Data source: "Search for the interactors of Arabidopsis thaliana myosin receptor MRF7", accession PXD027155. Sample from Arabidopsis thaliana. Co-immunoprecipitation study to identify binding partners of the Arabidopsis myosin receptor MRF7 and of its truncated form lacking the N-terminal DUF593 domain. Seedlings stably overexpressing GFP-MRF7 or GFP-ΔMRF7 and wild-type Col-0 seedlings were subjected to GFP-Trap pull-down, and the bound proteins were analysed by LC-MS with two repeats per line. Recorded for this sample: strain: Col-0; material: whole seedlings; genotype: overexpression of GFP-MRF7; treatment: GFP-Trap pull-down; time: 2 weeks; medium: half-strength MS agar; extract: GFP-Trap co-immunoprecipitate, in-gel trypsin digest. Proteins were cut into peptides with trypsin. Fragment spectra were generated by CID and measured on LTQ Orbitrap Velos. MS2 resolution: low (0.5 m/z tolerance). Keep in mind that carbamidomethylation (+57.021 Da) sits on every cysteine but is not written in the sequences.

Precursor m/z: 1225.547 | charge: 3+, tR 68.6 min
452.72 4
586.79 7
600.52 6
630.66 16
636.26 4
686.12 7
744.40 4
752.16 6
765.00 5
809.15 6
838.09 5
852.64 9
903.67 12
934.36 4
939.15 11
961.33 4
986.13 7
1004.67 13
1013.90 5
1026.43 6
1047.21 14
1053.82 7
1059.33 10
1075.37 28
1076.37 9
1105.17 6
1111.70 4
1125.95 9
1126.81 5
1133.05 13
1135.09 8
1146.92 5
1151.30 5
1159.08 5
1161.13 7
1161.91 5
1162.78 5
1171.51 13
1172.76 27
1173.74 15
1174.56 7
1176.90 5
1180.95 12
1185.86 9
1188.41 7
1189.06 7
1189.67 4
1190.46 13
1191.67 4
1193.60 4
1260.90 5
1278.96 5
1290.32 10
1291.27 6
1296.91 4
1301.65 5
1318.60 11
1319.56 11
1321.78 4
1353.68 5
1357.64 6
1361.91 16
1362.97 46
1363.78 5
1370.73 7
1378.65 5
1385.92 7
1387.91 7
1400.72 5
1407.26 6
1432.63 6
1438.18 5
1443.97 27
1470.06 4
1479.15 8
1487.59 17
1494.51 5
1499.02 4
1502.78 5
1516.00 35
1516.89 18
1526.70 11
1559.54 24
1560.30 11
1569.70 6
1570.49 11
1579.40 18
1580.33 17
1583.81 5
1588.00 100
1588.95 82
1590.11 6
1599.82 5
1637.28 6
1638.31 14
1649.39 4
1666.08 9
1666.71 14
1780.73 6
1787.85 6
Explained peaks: 600.52 = y5; 630.66 = y12^2+; 903.67 = y8; 939.15 = y18^2+; 1004.67 = y9; 1075.37 = y21^2+; 1172.76 = y11; 1173.74 = y11 M+1; 1290.32 = y25^2+; 1318.60 = y26^2+; 1387.91 = y13; 1443.97 = y28^2+; 1487.59 = y29^2+; 1502.78 = y14; 1516.00 = y30^2+; 1526.70 = b17; 1559.54 = y31^2+; 1583.81 = b18; 1588.00 = y32^2+; 1637.28 = y33^2+; 1638.31 = b35^2+; 1666.08 = y34^2+
Proposed peptide: ASDAGVGSGSYSGGEEDGSQSSSLDQSPATSSESLKPR (99%)
Modified residues: none
Monoisotopic mass: 3673.6099 Da
Explained intensity: 38%
Cleavages seen: 20 of 37
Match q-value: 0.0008
Stretches of unproven order: A1-A4, Y11-S12, G14-D17, S19-Q20, S21-L24, P28-A29, S31-E33, S34-L35, K36-R38